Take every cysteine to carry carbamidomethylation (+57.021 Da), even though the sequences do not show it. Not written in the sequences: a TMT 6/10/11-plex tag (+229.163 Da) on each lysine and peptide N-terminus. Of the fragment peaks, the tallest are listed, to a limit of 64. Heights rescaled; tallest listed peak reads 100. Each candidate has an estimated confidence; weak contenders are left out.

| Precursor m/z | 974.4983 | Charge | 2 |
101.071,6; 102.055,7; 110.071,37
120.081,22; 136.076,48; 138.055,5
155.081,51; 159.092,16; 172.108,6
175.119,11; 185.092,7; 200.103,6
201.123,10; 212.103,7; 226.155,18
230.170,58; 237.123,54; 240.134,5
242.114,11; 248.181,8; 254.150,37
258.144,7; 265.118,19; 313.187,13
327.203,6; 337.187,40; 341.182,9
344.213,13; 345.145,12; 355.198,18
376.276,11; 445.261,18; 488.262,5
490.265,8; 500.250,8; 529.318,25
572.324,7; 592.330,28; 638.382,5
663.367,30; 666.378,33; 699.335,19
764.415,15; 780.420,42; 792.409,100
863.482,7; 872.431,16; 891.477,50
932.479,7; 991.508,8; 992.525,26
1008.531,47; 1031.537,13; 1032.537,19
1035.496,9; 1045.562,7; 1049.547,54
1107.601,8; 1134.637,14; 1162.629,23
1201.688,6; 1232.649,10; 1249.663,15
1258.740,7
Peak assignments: 345.15 y2 +YY | 699.34 y6 | 344.21 b1 +N | 445.26 b2 +T | 592.33 b3 +F | 663.37 b4 +A | 792.41 b5 +E | 891.48 b6 +V | 992.53 b7 +T | 1049.55 b8 +G | 1162.63 b9 +L | 1249.66 b10 +S | 1031.54 b8-H2O | 764.42 a5 | 863.48 a6 | 1134.64 a9 | 240.13 int VTG-H2O | 242.11 int SPG | 254.15 int PGV | 258.14 int VTG | 341.18 int SPGV | 355.20 int GLSP | 102.06 imm. E | 120.08 imm. F | 136.08 imm. Y | 230.17 whole tag
Best match: NTFAEVTGLSPGVTYY 0.99
Mods: only the fixed ones | Precursor error: -0.4 ppm | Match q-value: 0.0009 | Measured neutral mass: 1946.982 Da | Specificity: one end was not made by the enzyme

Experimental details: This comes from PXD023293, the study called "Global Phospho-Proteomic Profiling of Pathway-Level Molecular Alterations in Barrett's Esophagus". Source species: Homo sapiens. Recorded for this sample: material: esophageal biopsy; multiplexed: Barrett's esophagus, paired adjacent normal and non-Barrett's control biopsies. Peptides were produced with trypsin as the protease. Mass spectrometer: Q Exactive HF-X. Note that fragments of known charge are reported as if singly charged.